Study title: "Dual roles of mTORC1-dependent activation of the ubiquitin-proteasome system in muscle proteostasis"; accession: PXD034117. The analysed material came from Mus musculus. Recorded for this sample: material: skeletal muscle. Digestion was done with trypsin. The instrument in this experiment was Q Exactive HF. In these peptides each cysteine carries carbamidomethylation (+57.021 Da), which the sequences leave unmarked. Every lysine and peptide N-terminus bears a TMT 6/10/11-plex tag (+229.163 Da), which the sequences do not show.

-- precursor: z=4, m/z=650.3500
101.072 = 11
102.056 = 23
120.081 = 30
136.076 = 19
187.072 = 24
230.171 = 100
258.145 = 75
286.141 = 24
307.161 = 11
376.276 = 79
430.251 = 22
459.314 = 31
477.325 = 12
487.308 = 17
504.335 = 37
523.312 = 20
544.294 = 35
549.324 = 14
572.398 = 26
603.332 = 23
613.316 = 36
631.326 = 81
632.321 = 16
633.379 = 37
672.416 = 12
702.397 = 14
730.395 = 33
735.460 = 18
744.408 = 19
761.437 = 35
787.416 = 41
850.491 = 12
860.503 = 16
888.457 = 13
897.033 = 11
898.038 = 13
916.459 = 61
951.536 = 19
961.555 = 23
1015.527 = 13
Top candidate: AENSVGEVSSSTFLTVQEQK (confident)
PTMs: only the fixed ones
Formula: C106[13C]8H186N26[15N]2O40
Calculated monoisotopic mass: 2597.3590 Da
Precursor mass error: +4.6 ppm
Backbone bonds with an ion: 13 of 19
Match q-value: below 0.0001
From protein: Titin (Ttn, A2ASS6)
Taxon: Mus musculus
Measured neutral mass: 2597.371 Da
Residues whose order the peaks leave open: A1-E2, S9-L14
Marked peaks:
Imm-Q: 101.072
Imm-E: 102.056
Imm-F: 120.081
int GE: 187.072
cleaved tag: 230.171
int VGE: 286.141
y1: 376.276
b2: 430.251
y2-17: 487.308
y2: 504.335
b3: 544.294
a4: 603.332
b4-18: 613.316
b4: 631.326
y3: 633.379
a5: 702.397
b5: 730.395
y4-17: 744.408
y4: 761.437
b6: 787.416
y5: 860.503
b7: 916.459
y6: 961.555
b8: 1015.527